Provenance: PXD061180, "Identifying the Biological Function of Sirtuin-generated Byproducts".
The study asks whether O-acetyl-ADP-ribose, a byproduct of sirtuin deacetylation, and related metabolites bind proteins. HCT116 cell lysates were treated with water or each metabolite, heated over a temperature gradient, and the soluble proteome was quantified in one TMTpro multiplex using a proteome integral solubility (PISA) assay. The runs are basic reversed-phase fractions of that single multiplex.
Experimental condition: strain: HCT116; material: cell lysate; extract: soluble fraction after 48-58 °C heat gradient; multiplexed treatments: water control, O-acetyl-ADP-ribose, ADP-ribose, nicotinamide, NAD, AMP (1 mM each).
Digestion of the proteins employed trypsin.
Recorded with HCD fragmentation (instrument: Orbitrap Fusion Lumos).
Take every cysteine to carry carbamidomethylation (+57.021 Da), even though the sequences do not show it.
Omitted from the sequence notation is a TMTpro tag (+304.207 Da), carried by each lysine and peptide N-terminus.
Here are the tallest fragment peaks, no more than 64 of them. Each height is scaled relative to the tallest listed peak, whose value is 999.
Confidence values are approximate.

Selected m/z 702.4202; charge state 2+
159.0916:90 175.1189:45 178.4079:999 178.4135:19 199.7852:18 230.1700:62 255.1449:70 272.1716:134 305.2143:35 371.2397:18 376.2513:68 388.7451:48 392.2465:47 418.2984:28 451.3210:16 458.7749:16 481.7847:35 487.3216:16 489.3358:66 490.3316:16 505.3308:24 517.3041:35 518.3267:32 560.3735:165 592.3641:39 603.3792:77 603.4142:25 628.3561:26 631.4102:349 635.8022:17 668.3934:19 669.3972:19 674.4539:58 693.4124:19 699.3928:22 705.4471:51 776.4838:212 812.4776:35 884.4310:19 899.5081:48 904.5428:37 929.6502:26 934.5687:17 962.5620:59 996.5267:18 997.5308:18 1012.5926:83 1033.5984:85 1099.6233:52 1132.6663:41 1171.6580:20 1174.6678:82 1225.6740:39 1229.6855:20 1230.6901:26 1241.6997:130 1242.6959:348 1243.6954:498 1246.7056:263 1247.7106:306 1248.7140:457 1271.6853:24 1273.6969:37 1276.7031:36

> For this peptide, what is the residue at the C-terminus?
Arginine, written R.

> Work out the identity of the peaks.
175.1189 = y1, 272.1716 = y2, 371.2397 = y3, 628.3561 = y5, 699.3928 = y6, 812.4776 = y7, 899.5081 = y8, 1012.5926 = y9, 392.2465 = b1, 505.3308 = b2, 592.3641 = b3, 705.4471 = b4, 776.4838 = b5, 962.5620 = b6, 1033.5984 = b7, 1132.6663 = b8, 255.1449 = y2-NH3, 487.3216 = b2-H2O, 934.5687 = a6, 693.4124 = precursor-H2O++, 159.0916 = imm W, 305.2143 = intact tag

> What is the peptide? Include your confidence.
SLSLAWAVPR
Confidence in the match: 0.99